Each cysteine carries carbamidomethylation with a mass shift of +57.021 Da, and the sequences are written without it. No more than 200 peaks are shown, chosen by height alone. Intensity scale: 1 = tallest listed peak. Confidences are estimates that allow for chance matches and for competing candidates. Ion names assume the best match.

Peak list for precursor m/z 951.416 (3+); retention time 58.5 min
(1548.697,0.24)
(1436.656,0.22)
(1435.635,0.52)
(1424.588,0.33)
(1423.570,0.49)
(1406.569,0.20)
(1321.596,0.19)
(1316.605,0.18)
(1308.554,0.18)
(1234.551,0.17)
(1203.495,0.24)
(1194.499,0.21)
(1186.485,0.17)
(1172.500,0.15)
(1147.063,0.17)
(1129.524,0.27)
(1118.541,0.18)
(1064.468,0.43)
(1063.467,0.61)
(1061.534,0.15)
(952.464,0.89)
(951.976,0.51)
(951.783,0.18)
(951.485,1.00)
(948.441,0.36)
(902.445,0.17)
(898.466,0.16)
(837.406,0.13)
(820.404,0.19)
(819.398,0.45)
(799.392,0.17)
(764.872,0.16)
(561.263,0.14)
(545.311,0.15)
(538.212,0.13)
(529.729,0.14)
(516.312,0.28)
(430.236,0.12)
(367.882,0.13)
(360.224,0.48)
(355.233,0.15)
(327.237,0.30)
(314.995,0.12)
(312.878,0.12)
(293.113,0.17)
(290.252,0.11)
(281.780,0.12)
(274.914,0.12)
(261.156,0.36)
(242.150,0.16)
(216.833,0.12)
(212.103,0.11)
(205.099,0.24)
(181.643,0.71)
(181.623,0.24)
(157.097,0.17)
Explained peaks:
| m/z | ion |
|---|---|
| 157.097 | int. GV |
| 205.099 | a2+ |
| 242.150 | int. QL |
| 261.156 | y2+ |
| 355.233 | int. QLL |
| 360.224 | y3+ |
| 516.312 | y5+ |
| 819.398 | y8+ |
| 820.404 | y8+ M+1 |
| 948.441 | y9+ |
| 1063.467 | y10+ |
| 1064.468 | y10+ M+1 |
| 1186.485 | b11-NH3+ |
| 1194.499 | y11+ |
| 1203.495 | b11+ |
| 1308.554 | y12+ |
| 1406.569 | y13-NH3+ |
| 1423.570 | y13+ |
Best candidate: TMGDELENQGQLLDNMDEGMDGVVNK
Chance of being right: 0.90
PTMs: none
Molecular formula: C114H186N32O47S3
Monoisotopic mass: 2851.2310 Da
Explained intensity: 37%
Backbone bonds with an ion: 10 of 25
Protein match: t-SNARE affecting a late Golgi compartment protein 1 (TLG1, Q03322)
Position in protein: 158-183
Specificity: one end was not made by the enzyme
Residues the ladder does not order: T1-Q11, G19-D21, G22-V23, N25-K26

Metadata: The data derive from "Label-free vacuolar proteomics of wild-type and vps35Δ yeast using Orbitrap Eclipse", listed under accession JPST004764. The sample originates from Saccharomyces cerevisiae. Recorded for this sample: strain: BY4741; material: isolated vacuoles; genotype: vps35 deletion; time: stationary phase. Enzymatic digestion was performed using trypsin. Fragment spectra were generated by HCD and measured on Orbitrap Eclipse.